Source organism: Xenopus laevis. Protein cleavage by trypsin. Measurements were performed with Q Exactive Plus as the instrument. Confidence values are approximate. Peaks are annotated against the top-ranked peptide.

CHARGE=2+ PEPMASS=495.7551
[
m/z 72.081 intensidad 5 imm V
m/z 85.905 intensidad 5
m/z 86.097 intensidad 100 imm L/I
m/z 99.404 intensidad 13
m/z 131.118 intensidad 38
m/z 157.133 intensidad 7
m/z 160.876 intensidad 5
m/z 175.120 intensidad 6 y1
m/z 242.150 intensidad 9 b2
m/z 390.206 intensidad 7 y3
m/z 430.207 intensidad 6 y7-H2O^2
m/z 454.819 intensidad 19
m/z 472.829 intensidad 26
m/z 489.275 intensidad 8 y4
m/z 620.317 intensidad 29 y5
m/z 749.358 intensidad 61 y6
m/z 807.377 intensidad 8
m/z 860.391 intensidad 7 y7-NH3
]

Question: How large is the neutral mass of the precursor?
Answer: Mass (neutral) 989.496 Da, computed as (m/z − 1.00728) × 2.

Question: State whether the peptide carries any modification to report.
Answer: Negative.

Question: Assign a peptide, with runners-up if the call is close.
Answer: LQEMVQSR [firm, 99%]